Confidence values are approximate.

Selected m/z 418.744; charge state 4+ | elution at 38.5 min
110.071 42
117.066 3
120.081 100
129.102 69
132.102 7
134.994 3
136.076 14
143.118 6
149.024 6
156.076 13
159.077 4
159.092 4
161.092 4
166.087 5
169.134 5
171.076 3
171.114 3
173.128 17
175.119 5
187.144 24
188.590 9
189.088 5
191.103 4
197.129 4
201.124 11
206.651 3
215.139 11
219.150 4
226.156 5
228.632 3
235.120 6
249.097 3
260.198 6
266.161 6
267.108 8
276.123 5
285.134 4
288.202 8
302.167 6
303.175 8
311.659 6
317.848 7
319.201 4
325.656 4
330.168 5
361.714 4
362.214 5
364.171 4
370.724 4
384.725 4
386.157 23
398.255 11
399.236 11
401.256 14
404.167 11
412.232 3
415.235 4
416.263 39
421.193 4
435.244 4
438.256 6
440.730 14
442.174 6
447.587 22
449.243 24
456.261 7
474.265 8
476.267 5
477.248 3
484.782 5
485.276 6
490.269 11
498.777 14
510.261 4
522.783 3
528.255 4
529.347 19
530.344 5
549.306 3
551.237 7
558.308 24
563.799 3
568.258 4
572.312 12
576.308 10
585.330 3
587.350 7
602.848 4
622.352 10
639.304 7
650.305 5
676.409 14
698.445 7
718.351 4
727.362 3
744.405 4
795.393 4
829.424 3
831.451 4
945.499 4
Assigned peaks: y1 132.102; y2 288.202; y3 416.263; y4 529.347; y5 676.409; b2++ 129.102; b7++ 384.725; b8++ 449.243; b9++ 498.777; b10++ 572.312; y3-H2O 398.255; y3-NH3 399.236; b3-NH3++ 171.114; b8-NH3++ 440.730; b9-NH3++ 490.269; b10-NH3++ 563.799; int(TV-CO) 173.128; int(TV) 201.124; imm(H) 110.071; imm(F) 120.081
Potential peptides:
  KKTVSSHEVFLQRL (confidence 0.99)
Modified residues: none
Calculated mass: 1670.9468 Da
Backbone bonds with an ion: 8 of 13
Measured neutral mass: 1670.947 Da
Likely interfering peptide: HEHFVTSLDFHKTA, 4+, precursor 417.96. Ions: y2 191.103; b2 267.108; b3 404.167; b4 551.237; b5 650.305; y6 718.351

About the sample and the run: The study covers Escherichia coli and Homo sapiens. Experimental condition: strain: A549; material: cells. The peptides were analyzed without enzymatic digestion. Instrument = Orbitrap Exploris 480; fragmentation = HCD.